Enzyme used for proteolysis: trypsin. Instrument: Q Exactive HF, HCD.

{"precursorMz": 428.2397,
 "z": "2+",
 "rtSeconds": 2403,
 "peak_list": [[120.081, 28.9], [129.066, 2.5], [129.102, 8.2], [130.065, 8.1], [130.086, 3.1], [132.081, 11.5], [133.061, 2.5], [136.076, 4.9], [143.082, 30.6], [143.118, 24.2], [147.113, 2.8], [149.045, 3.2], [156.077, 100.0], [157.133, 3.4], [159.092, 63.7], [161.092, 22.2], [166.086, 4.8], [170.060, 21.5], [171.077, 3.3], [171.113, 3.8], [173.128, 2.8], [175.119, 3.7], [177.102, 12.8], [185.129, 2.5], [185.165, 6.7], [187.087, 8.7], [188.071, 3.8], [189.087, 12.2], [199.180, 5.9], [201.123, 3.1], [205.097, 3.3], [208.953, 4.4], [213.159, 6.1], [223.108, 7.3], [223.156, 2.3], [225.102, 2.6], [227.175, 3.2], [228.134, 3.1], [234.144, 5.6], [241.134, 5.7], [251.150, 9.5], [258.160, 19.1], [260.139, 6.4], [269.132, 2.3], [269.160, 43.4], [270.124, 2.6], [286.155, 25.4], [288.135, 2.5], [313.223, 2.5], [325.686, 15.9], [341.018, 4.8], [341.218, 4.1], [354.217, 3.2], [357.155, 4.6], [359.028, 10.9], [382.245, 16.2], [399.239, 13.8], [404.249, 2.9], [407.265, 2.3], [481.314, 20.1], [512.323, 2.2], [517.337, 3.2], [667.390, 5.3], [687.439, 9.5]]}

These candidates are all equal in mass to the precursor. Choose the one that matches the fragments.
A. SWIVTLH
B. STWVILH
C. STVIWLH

Answer: B
Match counts for b and y ions: 2 for A, 6 for B and 4 for C.

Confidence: 98%
Peaks accounted for: y1 156.077, immonium W 159.092, y2 269.160, internal WV 286.155, a2 161.092, y4 481.314, internal WV-CO 258.160, y3 382.245, internal WVI 399.239, b2 189.087, y2-H2O 251.150, internal VI-CO 185.165, internal TW-CO 260.139, internal VI 213.159, internal IL-CO 199.180, y5 667.390, b3-H2O 357.155, b2-H2O 171.077, internal IL 227.175, internal TW-H2O 270.124, internal TW 288.135, internal WVIL 512.323